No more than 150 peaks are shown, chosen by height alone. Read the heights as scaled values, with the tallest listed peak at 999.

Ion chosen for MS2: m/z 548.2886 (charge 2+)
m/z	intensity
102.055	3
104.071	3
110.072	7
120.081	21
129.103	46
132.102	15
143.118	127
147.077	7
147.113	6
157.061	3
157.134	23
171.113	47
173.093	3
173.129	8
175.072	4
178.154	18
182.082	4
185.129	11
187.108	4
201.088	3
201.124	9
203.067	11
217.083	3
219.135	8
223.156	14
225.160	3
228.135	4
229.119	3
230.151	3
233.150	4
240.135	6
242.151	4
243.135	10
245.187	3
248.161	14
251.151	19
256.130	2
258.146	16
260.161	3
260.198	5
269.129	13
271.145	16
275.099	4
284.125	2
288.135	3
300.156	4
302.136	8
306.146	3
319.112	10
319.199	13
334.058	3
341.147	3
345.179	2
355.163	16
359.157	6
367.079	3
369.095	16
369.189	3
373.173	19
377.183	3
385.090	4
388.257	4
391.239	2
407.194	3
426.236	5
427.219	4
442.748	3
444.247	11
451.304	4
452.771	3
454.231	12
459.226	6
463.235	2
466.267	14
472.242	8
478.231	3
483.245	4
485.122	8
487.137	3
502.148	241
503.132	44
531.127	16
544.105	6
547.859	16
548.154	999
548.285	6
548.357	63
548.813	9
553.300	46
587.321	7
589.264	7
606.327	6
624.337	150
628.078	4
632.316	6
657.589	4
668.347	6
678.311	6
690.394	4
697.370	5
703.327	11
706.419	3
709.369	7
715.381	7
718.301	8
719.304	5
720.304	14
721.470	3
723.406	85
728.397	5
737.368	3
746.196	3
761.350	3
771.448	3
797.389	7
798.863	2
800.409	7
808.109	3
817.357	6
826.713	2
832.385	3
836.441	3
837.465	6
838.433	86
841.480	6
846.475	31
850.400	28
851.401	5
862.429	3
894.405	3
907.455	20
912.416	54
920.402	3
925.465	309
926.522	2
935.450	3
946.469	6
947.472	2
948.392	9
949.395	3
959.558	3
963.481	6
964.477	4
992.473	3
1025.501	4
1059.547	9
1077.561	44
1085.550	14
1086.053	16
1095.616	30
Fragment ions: y1 +K 147.113, y2 +T 248.161, y3 +A 319.199, y4 +F 466.267, y5 +S 553.300, y6 +A 624.337, y7 +V 723.406, y8 +D 838.433, y9 +S 925.465, y9(2+) 463.235, b2 +GL 171.113, b3 +S 258.146, b4 +D 373.173, b5 +V 472.242, y1-H2O 129.103, y6-H2O 606.327, y9-H2O 907.455, b3-H2O 240.135, b4-H2O 355.163, b5-H2O 454.231, a2 143.118, a3 230.151, a4 345.179, a5 444.247, prec(2+) 548.285, int AT 173.093, int LS-CO 173.129, int SD-CO 175.072, int LS 201.124, int SD 203.067, int SDV-H2O 284.125, int ASF-H2O 288.135, int SDV 302.136, int ASF 306.146, int ASFA 377.183, int SFAT 407.194, immonium F 120.081
Putative peptide: GLSDVASFATK (almost certain)
PTMs: none | Calculated mass: 1094.5608 Da | Matched intensity: 35% | Backbone bonds with an ion: 9 of 10 | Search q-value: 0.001 | Source protein: StAR-related lipid transfer protein 4 (STARD4, Q96DR4) | Residues: 3-13 | Observed mass: 1094.563 Da | Stretches of unproven order: G1-L2

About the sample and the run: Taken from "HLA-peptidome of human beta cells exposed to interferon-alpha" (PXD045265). The sample originates from Homo sapiens. Recorded for this sample: strain: ECN90 beta-cell line; material: pancreatic beta cells; treatment: interferon-alpha; fraction: odd HPLC fractions pool. Proteolytic digestion was not part of the sample preparation. The instrument was Q Exactive HF.